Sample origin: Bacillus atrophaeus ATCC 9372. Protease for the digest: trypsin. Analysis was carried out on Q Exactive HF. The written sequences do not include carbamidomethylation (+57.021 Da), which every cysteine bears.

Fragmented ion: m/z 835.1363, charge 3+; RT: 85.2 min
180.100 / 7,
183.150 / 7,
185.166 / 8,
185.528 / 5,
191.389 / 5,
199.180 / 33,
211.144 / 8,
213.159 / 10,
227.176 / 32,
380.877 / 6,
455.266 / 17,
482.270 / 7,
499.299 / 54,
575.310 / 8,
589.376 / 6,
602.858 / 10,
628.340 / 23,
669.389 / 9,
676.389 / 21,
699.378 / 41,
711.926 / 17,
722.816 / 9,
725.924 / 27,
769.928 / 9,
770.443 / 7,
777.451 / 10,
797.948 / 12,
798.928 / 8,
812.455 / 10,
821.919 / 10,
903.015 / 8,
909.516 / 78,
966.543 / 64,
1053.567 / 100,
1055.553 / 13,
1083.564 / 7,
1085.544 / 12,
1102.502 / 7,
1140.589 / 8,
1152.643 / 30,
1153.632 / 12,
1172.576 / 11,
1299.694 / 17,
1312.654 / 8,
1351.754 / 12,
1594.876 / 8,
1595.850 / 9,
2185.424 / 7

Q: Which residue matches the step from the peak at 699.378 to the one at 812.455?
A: A difference of 113.077 is observed; it matches leucine or isoleucine (L/I), residue mass 113.084.

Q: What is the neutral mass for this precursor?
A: 2502.387 Da, which is the difference m/z − 1.00728 multiplied by 3.

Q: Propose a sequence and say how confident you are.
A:
#1 LLIDKGHKDIAFVSGPLAEPINR [0.99]

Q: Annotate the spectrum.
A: 183.15 internal-PL-CO, 199.18 a2+, 211.14 internal-PL, 227.18 b2+, 455.27 y8++, 482.27 y4-NH3+, 499.30 y4+, 602.86 b11++, 628.34 y5+, 676.39 b12++, 699.38 y6+, 725.92 b13++, 777.45 b7+, 797.95 b15++, 812.46 y7+, 903.02 b17++, 909.52 y8+, 966.54 y9+, 1053.57 y10+, 1152.64 y11+, 1299.69 y12+, 1351.75 b12+, 1594.88 b15+

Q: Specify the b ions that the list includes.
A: b2, b7, b11, b12, b13, b15 and b17.